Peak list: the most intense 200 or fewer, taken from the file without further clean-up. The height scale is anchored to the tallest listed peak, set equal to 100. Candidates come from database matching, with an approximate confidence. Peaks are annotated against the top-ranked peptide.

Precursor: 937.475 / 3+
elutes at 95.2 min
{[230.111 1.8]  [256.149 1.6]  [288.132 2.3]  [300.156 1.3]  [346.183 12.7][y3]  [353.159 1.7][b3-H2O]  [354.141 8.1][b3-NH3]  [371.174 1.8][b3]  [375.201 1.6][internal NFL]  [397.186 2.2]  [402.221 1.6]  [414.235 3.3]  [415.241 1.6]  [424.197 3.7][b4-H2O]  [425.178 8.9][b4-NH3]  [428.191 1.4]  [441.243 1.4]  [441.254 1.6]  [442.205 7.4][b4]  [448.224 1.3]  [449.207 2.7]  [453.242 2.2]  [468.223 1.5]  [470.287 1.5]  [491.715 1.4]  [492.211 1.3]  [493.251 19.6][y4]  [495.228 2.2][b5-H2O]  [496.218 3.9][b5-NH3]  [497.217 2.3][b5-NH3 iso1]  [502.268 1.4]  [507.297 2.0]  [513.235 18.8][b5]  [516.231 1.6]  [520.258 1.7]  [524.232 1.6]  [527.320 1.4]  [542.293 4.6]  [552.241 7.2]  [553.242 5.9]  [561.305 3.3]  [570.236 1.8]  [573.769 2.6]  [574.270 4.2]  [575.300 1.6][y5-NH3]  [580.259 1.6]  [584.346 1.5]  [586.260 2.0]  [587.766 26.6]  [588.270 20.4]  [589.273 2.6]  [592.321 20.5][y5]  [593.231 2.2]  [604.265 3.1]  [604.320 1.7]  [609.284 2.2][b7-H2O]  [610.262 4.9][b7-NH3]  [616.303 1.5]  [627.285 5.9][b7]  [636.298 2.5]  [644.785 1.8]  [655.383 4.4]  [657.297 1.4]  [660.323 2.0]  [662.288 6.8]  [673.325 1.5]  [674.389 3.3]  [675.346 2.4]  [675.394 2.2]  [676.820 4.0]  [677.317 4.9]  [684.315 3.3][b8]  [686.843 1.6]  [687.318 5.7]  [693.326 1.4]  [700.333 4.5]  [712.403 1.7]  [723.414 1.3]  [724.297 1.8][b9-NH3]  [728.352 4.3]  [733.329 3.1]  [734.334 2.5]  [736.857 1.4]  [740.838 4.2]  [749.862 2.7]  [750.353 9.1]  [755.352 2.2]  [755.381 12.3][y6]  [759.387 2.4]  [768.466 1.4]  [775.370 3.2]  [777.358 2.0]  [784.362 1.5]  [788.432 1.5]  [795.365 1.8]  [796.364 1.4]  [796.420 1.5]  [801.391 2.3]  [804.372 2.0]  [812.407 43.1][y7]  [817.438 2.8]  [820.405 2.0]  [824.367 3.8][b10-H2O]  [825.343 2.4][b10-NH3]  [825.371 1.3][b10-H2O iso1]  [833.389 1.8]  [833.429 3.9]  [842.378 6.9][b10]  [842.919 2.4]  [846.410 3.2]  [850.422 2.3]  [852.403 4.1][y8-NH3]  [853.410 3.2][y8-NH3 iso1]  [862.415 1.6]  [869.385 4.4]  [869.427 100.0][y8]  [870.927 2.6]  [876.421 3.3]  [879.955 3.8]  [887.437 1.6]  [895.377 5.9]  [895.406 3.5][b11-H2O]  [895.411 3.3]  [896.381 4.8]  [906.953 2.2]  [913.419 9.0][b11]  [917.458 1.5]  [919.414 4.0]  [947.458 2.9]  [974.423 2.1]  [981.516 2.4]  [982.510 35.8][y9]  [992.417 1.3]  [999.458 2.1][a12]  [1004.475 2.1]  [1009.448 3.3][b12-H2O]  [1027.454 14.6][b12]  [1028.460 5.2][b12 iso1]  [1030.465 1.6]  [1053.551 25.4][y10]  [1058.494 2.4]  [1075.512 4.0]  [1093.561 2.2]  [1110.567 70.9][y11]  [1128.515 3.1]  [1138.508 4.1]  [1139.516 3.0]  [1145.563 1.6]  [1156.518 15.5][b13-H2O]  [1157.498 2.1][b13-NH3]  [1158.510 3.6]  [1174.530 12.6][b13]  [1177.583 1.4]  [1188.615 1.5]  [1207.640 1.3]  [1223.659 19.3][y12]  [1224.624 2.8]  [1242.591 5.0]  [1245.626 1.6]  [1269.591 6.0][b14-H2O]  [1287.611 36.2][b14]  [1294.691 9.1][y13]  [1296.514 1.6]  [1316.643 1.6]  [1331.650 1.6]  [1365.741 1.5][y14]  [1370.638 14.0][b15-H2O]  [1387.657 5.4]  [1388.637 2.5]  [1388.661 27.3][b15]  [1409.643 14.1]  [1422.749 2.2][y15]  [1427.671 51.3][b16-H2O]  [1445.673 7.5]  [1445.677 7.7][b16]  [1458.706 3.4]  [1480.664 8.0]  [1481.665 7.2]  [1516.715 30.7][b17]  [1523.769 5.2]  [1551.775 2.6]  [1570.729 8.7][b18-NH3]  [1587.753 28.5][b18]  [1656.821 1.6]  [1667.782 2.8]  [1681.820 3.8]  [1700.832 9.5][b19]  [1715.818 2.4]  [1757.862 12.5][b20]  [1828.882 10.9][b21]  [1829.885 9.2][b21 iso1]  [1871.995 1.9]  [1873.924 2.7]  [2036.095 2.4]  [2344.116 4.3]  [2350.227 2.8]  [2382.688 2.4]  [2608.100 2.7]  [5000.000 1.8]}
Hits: {"QQNAAGGGGTANFLTGAALGALGGYVFGNR": "99%"}
Mods: none
Bonds covered: 23 of 29
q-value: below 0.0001

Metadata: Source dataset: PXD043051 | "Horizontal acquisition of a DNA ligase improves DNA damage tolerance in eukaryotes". Organism: Adineta vaga. Digest: trypsin. Measured on timsTOF Pro.